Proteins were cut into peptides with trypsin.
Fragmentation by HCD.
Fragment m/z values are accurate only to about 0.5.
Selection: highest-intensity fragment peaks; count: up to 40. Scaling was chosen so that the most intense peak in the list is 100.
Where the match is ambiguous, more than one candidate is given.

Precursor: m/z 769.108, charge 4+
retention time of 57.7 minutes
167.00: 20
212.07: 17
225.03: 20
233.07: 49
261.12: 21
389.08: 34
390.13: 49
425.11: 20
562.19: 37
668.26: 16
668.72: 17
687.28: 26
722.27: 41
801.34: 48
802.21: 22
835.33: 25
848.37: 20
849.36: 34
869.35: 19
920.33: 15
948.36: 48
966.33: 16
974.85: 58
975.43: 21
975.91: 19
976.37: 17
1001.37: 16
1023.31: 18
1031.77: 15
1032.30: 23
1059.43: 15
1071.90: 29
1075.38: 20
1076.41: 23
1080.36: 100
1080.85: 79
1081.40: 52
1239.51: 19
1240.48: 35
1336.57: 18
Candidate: HSTVFDNLPNPDD(-18.01)RKDYELLC(+57.02)GDNTR (long shot); HSTVFDNLPNPDDRKD(-18.01)YELLC(+57.02)GDNTR (long shot); HSTVFDNLPNPD(-18.01)DRKDYELLC(+57.02)GDNTR (long shot); HSTVFDNLPNPDDRKDYE(-18.01)LLC(+57.02)GDNTR (long shot)
The fragments leave the site open.
Neutral mass: 3072.403 Da
Annotation (best match): 225.03 (b2), 390.13 (y3), 425.11 (b4), 562.19 (y5), 687.28 (b6), 722.27 (y6), 801.34 (b7), 802.21 (b7 iso1), 835.33 (y7), 869.35 (y14++), 948.36 (y8), 974.85 (y16++), 1032.30 (y17++), 1059.43 (y9-H2O), 1071.90 (y18-NH3++ or y18-H2O++), 1080.36 (y18++), 1240.48 (y10)